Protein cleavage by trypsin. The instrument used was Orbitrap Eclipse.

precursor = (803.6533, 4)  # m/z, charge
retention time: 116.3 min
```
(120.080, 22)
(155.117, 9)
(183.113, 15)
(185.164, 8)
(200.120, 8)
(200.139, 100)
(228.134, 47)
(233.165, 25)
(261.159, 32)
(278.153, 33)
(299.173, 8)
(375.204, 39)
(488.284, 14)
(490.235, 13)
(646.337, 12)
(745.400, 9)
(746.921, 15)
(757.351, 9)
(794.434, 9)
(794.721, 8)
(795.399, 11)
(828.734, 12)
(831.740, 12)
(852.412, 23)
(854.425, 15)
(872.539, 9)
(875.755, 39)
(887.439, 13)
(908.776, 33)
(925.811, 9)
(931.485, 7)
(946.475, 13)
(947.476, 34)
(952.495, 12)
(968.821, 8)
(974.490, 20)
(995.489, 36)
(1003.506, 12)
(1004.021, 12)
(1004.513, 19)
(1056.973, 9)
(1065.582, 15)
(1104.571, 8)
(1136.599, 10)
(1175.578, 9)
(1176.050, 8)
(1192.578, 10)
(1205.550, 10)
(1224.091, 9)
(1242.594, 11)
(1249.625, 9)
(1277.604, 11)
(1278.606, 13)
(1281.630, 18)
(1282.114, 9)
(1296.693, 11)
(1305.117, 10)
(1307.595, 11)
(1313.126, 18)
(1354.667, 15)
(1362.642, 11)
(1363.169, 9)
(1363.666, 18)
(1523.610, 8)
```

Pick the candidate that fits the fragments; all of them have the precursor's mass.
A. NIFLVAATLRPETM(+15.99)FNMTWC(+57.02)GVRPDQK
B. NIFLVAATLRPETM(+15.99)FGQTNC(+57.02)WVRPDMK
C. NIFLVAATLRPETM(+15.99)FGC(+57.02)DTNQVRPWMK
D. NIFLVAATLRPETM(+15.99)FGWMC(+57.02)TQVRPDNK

B, namely NIFLVAATLRPETM(+15.99)FGQTNC(+57.02)WVRPDMK. Matching b and y ions: 13 for A, 19 for B, 13 for C and 14 for D.

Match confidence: 0.99
Annotation: 120.080: imm(F), 200.139: a2, 228.134: b2, 233.165: int(IF-CO), 261.159: int(IF), 278.153: y2, 375.204: b3, 488.284: b4, 490.235: y4, 646.337: y5, 745.400: y6, 794.721: y19+++, 875.755: y22+++, 908.776: y23+++, 931.485: y7, 946.475: y24+++, 995.489: y25+++, 1004.021: b18++, 1056.973: y17++, 1205.550: y9, 1277.604: y21++, 1313.126: y22++, 1362.642: y23++